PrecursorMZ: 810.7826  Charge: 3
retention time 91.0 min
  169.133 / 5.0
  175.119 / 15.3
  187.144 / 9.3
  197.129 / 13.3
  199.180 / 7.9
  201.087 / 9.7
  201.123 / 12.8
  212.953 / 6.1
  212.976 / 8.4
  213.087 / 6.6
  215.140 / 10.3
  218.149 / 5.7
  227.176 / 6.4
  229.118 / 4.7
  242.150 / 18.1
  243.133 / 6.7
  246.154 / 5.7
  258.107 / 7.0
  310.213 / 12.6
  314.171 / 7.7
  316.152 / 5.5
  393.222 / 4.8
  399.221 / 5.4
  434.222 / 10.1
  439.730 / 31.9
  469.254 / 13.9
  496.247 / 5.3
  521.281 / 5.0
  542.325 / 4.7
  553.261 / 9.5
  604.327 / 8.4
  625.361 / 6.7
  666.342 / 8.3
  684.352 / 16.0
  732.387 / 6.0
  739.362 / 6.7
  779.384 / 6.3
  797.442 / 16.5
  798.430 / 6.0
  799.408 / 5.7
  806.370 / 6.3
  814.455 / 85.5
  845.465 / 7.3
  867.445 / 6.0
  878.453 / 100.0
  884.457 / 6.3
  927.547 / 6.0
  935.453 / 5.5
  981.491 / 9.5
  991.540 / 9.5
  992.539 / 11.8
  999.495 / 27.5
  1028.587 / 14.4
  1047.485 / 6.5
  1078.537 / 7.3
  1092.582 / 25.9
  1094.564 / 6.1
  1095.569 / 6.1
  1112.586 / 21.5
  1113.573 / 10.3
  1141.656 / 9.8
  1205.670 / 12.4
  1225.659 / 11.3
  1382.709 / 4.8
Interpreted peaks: 175.119 = y1; 187.144 = internal IT-CO; 197.129 = internal IT-H2O; 199.180 = internal LL-CO; 201.087 = b2; 201.123 = internal LS; 215.140 = internal IT; 227.176 = internal LL; 229.118 = internal DI; 242.150 = internal LQ; 243.133 = internal EL; 246.154 = y2; 258.107 = internal QE; 314.171 = b3; 316.152 = internal LSD; 393.222 = y3; 439.730 = y7(2+); 521.281 = y4; 553.261 = b5-H2O; 666.342 = b6-H2O; 684.352 = b6; 797.442 = b7; 814.455 = y7-CH4SO; 867.445 = b8-NH3; 878.453 = y7; 884.457 = b8; 981.491 = b9-H2O; 991.540 = y8; 992.539 = y8 iso1; 999.495 = b9; 1028.587 = y9-CH4SO; 1092.582 = y9; 1094.564 = b10-H2O; 1095.569 = b10-NH3; 1112.586 = b10; 1205.670 = y10; 1225.659 = b11
Top hit: EALQELLSDIIITLPM[Oxidation]LQFAR - 99%
PTMs: oxidation on M16
Elemental formula: C110H184N26O33S
Calculated mass: 2429.3240 Da
Intensity explained: 75%
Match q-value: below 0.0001
Order not shown by the fragments: E1-A2, Q4-L6, P15-L17

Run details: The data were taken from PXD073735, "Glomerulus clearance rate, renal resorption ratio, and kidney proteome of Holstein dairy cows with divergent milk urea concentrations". The biological material was derived from Bos taurus. Enzymatic digestion was performed using trypsin. Acquisition instrument: Q Exactive HF.